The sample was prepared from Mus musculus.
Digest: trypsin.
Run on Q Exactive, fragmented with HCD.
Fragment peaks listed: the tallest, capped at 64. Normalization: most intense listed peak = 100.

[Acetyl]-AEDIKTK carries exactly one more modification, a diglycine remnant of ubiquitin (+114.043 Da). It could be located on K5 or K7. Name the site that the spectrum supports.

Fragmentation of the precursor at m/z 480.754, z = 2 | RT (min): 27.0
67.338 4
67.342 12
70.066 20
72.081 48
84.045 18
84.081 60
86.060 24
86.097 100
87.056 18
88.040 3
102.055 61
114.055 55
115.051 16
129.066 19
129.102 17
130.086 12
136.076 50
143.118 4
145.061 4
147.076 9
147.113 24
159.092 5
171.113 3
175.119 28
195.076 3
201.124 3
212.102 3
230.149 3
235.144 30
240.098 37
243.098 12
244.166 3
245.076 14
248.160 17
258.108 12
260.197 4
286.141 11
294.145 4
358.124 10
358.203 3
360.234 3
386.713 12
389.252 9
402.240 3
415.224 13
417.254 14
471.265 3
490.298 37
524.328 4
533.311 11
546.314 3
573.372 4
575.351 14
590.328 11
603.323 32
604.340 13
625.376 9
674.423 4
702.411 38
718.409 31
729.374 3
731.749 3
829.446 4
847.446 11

The observation of y1 at 147.113 and y2 at 248.160 is consistent with K5 and inconsistent with K7. The position is K5, as in [Acetyl]-AEDIK[GG]TK.

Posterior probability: 99%
Ions assigned:
* 86.097 = imm(L/I)
* 102.055 = imm(E)
* 84.081 = imm(K-17)
* 114.055 = b1
* 490.298 = y3
* 718.409 = y5
* 147.113 = y1
* 86.060 = a1
* 84.045 = imm(E-18)
* 248.160 = y2
* 129.102 = y1-18
* 415.224 = y6-18^2+
* 243.098 = b2
* 130.086 = y1-17
* 847.446 = y6
* 358.124 = b3
* 829.446 = y6-18
* 230.149 = y2-18
* 88.040 = imm(D)